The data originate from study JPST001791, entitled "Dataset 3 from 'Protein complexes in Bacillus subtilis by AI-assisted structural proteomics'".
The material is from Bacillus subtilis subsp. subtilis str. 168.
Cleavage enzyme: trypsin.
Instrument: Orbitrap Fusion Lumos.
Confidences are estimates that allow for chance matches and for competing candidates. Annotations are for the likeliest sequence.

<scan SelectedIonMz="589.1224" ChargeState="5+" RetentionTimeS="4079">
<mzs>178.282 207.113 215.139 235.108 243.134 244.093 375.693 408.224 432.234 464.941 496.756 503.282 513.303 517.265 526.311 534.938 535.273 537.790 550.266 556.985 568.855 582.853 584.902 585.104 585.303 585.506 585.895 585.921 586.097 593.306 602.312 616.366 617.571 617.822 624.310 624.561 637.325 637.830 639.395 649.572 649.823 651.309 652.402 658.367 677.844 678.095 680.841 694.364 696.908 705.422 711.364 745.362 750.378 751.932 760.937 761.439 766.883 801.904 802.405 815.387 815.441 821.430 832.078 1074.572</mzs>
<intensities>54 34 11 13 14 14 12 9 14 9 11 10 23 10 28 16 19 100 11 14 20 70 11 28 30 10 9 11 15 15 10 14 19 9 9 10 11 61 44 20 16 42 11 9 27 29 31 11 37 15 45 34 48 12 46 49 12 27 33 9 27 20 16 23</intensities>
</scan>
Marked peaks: 658.367 (y5) | 821.430 (y6) | 1074.572 (y9) | 537.790 (y9 2+) | 602.312 (y10 2+) | 637.830 (y11 2+) | 711.364 (y12 2+) | 517.265 (y13 3+) | 593.306 (y15 3+) | 513.303 (b5) | 526.311 (b10 2+) | 582.853 (b11 2+) | 639.395 (b12 2+) | 696.908 (b13 2+) | 464.941 (b13 3+) | 760.937 (b14 2+) | 766.883 (y13-NH3 2+) | 751.932 (b14-H2O 2+) | 761.439 (b14 2+ isotope)
Match: KLDGVKPEAILIDQFAEPGVYFNHLK
Confidence: strong
Modifications: none
Molecular formula: C138H213N33O38
Theoretical neutral mass: 2940.5749 Da
Matched intensity: 42%
Backbone bonds with an ion: 11 of 25
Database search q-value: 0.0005
Source protein: Ribonuclease HIII (rnhC, P94541)
Position in protein: 193-218
Protein's organism: Bacillus subtilis